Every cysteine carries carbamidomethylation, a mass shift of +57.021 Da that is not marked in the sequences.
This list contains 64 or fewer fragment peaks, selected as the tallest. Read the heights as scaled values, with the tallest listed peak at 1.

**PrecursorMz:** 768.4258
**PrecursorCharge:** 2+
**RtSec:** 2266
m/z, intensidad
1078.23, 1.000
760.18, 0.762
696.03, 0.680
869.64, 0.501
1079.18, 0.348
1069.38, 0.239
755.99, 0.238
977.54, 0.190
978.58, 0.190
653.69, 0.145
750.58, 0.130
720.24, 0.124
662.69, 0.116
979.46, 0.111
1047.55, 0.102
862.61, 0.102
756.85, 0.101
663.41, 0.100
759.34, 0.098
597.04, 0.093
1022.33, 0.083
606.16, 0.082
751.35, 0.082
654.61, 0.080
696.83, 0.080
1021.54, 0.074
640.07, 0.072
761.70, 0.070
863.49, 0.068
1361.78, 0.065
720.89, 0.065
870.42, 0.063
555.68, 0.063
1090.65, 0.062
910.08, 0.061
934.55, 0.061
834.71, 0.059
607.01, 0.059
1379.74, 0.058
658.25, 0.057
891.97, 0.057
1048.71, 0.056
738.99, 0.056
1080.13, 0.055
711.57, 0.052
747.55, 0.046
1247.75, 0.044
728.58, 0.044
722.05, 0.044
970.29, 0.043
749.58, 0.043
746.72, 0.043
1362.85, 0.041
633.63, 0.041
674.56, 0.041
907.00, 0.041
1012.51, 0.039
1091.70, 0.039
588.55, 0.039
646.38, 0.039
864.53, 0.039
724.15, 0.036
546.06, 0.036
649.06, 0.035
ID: RGQAFNFLLSLNR
Estimated probability: 99%
Modified residues: none
Formula: C69H110N22O18
Calculated mass: 1534.8368 Da
Precursor mass error: +0.1 ppm
Share of listed intensity explained: 8%
Bonds covered: 5 of 12
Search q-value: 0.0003
Neutral mass: 1534.837 Da
Order not fixed by the main ion series: G2-N6, F7-L8, S10-L11, N12-R13
Identified fragments: 646.38 (a6) | 759.34 (prec-H2O^2) | 862.61 (y7) | 863.49 (y7 iso1) | 934.55 (b8) | 1047.55 (b9) | 1048.71 (b9 iso1) | 1247.75 (b11) | 1379.74 (y12)

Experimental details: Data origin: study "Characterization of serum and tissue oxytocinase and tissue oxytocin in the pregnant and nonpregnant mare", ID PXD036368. Source species: Equus caballus. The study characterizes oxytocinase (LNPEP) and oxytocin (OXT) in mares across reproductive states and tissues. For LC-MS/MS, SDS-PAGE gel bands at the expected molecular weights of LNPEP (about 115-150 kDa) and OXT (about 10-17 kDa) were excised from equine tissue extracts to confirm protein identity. Digest: trypsin. Acquisition was done on Orbitrap Fusion. Expect fragment mass errors of up to 0.5 m/z.